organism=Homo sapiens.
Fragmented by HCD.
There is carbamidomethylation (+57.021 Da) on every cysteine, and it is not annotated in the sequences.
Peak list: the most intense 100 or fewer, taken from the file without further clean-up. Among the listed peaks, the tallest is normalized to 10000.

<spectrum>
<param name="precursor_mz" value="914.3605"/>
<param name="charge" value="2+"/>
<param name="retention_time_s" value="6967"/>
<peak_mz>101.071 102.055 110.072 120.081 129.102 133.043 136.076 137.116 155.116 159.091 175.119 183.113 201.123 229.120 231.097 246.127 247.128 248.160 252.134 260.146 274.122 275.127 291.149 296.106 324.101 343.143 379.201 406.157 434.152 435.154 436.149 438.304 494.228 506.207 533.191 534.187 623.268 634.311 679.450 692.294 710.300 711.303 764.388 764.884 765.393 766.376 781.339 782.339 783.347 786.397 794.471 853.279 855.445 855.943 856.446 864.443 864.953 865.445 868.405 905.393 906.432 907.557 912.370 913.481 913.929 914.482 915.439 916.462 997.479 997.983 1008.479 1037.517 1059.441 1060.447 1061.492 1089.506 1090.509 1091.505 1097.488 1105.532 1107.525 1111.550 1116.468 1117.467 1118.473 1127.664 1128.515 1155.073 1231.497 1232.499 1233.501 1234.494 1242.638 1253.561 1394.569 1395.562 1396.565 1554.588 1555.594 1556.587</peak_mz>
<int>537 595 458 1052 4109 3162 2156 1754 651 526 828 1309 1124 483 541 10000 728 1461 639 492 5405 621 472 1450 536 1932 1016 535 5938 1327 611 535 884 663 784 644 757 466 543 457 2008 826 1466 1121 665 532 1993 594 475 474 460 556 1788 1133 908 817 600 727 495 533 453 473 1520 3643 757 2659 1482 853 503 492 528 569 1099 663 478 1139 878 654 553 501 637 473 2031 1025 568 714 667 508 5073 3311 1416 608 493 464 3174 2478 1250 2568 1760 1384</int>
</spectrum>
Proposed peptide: CLCYDGFMASEDMKT
ID confidence: very strong, 99%
Mods: only the fixed ones
Formula: C75H114N18O27S4
Calculated mass: 1826.6984 Da
Explained intensity: 58%
From protein: Fibrillin-1 (FBN1, P35555)
Measured neutral mass: 1826.706 Da
Order taken from the database: C1-L2, K14-T15
Annotated peaks: 248.16 y2+, 379.20 y3+, 494.23 y4+, 623.27 y5+, 710.30 y6+, 781.34 y7+, 912.37 y8+, 1059.44 y9+, 1116.47 y10+, 1231.50 y11+, 1394.57 y12+, 1554.59 y13+, 274.12 b2+, 434.15 b3+, 102.06 y1-H2O+, 692.29 y6-H2O+, 133.04 a1+, 246.13 a2+, 406.16 a3+, 296.11 internal CY-CO, 324.10 internal CY, 120.08 imm F, 136.08 imm Y, 247.13 a2+ iso1, 275.13 b2+ iso1, 435.15 b3+ iso1, 711.30 y6+ iso1, 782.34 y7+ iso1, 783.35 y7+ iso2, 1060.45 y9+ iso1, 1117.47 y10+ iso1, 1118.47 y10+ iso2, 1232.50 y11+ iso1, 1233.50 y11+ iso2, 1234.49 y11+ iso3, 1395.56 y12+ iso1, 1396.57 y12+ iso2, 1555.59 y13+ iso1, 1556.59 y13+ iso2